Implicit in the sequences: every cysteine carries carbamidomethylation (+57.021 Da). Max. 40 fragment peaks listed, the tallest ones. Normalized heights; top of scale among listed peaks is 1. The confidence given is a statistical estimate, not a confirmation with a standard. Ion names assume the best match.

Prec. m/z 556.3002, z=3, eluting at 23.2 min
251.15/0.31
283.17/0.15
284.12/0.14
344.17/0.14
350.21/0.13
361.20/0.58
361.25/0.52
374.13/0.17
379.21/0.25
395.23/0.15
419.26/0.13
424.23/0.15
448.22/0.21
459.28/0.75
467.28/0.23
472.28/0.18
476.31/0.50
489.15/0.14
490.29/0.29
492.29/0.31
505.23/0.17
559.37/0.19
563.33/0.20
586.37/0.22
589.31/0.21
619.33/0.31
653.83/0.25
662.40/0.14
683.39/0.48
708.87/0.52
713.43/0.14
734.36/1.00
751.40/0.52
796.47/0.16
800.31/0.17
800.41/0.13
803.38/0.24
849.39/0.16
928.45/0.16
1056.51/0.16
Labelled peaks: 251.15: b2; 361.20: b3-H2O; 361.25: y3; 379.21: b3; 467.28: b8²⁺; 472.28: y4-H2O; 490.29: y4; 492.29: b4; 563.33: b5; 589.31: b10²⁺; 619.33: y5; 653.83: b11²⁺; 662.40: b6; 708.87: y12²⁺; 734.36: y6; 849.39: y7
Best candidate: HIQLAVRN[Deamidated]DEELTK, probability 99%
PTMs: deamidation on N8; Formula: C71H119N21O25; Intensity explained: 50%; Bond coverage: 10 of 13; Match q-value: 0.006; Protein match: Histone H2A (LOC123425799, F2D4K3); Species: Hordeum vulgare; Precursor neutral mass: 1665.879 Da

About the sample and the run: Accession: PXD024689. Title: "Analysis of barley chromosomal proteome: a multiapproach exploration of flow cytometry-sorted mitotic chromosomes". Organism: Hordeum vulgare. The sample: strain: Morex. Protein digestion was performed with trypsin. The mass spectrometer was maXis.